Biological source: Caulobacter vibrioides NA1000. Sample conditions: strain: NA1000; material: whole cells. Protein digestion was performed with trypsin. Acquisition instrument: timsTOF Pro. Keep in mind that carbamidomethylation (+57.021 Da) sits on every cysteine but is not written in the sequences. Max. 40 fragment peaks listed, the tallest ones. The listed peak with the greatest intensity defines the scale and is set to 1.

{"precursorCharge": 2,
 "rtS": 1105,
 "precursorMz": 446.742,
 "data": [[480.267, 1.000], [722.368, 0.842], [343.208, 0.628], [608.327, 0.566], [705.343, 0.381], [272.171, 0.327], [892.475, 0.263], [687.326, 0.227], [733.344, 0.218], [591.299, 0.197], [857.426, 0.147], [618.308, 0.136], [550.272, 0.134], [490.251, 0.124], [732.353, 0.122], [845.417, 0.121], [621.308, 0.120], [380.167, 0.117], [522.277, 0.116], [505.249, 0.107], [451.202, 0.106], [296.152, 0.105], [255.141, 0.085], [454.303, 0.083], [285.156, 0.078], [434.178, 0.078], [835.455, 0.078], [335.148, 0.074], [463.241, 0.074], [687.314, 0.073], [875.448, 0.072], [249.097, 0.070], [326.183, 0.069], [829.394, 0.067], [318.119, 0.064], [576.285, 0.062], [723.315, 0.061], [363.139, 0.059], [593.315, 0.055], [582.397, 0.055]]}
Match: GLNQHAPR (prob. 99%)
Calculated mass: 891.4675 Da
Intensity explained: 71%
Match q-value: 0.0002
Observed mass: 891.469 Da
Termini: one end was not made by the enzyme
Identified fragments: 272.171 [y2], 285.156 [b3], 296.152 [y5-NH3^2], 326.183 [y3-NH3], 343.208 [y3], 380.167 [internal NQH], 451.202 [internal NQHA], 463.241 [y4-NH3], 480.267 [y4], 522.277 [a5], 550.272 [b5], 591.299 [y5-NH3], 593.315 [a6], 608.327 [y5], 621.308 [b6], 705.343 [y6-NH3], 722.368 [y6], 835.455 [y7], 892.475 [p]